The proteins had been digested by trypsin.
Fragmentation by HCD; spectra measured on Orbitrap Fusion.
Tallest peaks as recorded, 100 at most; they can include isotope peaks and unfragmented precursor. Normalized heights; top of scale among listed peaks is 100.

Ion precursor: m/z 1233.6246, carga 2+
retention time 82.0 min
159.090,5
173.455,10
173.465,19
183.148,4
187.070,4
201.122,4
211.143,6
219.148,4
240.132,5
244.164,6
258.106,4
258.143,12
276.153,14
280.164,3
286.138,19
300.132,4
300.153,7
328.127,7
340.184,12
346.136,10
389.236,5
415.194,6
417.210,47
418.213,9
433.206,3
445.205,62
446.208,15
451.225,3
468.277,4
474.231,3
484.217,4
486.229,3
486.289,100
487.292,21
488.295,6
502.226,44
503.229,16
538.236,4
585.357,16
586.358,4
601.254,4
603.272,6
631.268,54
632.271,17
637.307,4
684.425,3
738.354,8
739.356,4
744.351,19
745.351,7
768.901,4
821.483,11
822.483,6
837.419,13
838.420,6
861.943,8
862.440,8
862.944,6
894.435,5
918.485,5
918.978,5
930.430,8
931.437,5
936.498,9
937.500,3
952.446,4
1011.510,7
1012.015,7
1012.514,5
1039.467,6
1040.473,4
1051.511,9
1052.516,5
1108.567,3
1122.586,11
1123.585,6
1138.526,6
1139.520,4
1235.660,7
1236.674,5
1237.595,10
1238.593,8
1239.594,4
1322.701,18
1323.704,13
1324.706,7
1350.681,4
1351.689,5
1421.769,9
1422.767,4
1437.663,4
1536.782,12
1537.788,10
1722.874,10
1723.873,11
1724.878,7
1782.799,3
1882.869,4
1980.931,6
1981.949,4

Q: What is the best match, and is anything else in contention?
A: [-17.0265]-QSFVGEIWDVSLWDHVVPLEK
Reliability: high

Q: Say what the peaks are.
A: 159.090 is Imm-W | 183.148 is internal PL-CO | 187.070 is internal GE | 201.122 is internal SL | 211.143 is internal PL | 258.143 is y2-H2O | 276.153 is y2 | 286.138 is internal VGE | 300.153 is internal GEI | 328.127 is b3-H2O | 340.184 is internal PLE | 346.136 is b3 | 389.236 is y3 | 415.194 is internal IWD | 417.210 is a4 | 418.213 is a4 iso1 | 433.206 is internal FVGE | 445.205 is b4 | 446.208 is b4 iso1 | 451.225 is internal DHVV | 468.277 is y4-H2O | 474.231 is a5 | 484.217 is b5-H2O | 486.229 is internal GEIW | 486.289 is y4 | 487.292 is y4 iso1 | 488.295 is y4 iso2 | 502.226 is b5 | 503.229 is b5 iso1 | 538.236 is internal WDHV | 585.357 is y5 | 586.358 is y5 iso1 | 603.272 is a6 | 631.268 is b6 | 632.271 is b6 iso1 | 684.425 is y6 | 744.351 is b7 | 745.351 is b7 iso1 | 768.901 is y13^2+ | 821.483 is y7 | 822.483 is y7 iso1 | 861.943 is y14^2+ | 862.440 is y14^2+ iso1 | 862.944 is y14^2+ iso2 | 918.485 is y15^2+ | 930.430 is b8 | 931.437 is b8 iso1 | 1011.510 is y17^2+ | 1012.015 is y17^2+ iso1 | 1012.514 is y17^2+ iso2 | 1122.586 is y9 | 1123.585 is y9 iso1 | 1235.660 is y10 | 1236.674 is y10 iso1 | 1322.701 is y11 | 1323.704 is y11 iso1 | 1324.706 is y11 iso2 | 1421.769 is y12 | 1422.767 is y12 iso1 | 1536.782 is y13 | 1537.788 is y13 iso1 | 1722.874 is y14 | 1723.873 is y14 iso1 | 1724.878 is y14 iso2 | 1782.799 is b15 | 1980.931 is b17 | 1981.949 is b17 iso1

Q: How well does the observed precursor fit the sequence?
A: m/z calculated: 1233.6206. Resulting error: +3.2 ppm.

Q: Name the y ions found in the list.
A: y2, y3, y4, y5, y6, y7, y9, y10, y11, y12, y13, y14, y15 and y17.

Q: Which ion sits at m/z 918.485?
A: The identity of the m/z 918.485 peak is y15^2+: the last 15 residues (IWDVSLWDHVVPLEK), charge 2+.